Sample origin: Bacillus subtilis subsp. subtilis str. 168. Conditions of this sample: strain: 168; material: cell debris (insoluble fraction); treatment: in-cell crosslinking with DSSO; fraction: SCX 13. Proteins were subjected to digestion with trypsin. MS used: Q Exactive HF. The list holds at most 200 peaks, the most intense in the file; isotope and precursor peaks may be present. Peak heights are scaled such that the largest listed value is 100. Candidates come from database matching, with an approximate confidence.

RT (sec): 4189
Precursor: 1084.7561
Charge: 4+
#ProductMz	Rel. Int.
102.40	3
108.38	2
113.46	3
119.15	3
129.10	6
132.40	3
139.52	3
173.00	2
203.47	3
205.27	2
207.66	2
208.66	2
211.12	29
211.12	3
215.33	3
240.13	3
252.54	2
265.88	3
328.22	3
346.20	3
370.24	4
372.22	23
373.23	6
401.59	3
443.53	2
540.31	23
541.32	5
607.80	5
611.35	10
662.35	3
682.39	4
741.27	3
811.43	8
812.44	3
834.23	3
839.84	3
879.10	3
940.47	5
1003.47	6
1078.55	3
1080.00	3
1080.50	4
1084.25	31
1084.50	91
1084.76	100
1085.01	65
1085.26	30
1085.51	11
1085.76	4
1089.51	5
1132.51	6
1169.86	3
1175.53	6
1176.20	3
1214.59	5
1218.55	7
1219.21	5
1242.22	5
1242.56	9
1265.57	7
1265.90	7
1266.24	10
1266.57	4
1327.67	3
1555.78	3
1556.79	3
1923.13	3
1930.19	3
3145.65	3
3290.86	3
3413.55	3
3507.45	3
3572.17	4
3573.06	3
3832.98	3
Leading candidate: KQLLEAESEDAIIDIINQHDKDDDEEEEEEEAAPAPAGK isolated at M+2 (0.85) or anything else (0.15)
Modified residues: none
Molecular formula: C181H285N47O76
Monoisotopic mass: 4332.9881 Da
Source protein: PTS system fructose-specific EIIABC component (fruA, P71012)
Position in protein: 131-169
Neutral mass: 4334.995 Da (M+2 peak)
Residues the ladder does not order: K1-L3, L4-A11, I13-D14, I15-E29, P34-A35, P36-K39
Identified fragments:
m/z 129.10: y1-H2O
m/z 240.13: b2-NH3
m/z 370.24: b3
m/z 372.22: y4
m/z 373.23: y4 isotope
m/z 540.31: y6
m/z 541.32: y6 isotope
m/z 607.80: b11++
m/z 611.35: y7
m/z 682.39: y8
m/z 811.43: y9
m/z 812.44: y9 isotope
m/z 940.47: y10
m/z 1080.00: p-NH3++++
m/z 1084.25: p++++
m/z 1084.50: p++++ isotope
m/z 1084.76: p++++ 2nd isotope
m/z 1085.01: p++++ 3rd isotope
m/z 1214.59: b11
m/z 1265.57: b33+++
m/z 1265.90: b33+++ isotope
m/z 1266.24: b33+++ 2nd isotope
m/z 1266.57: b33+++ 3rd isotope
m/z 1327.67: b12
m/z 1555.78: b14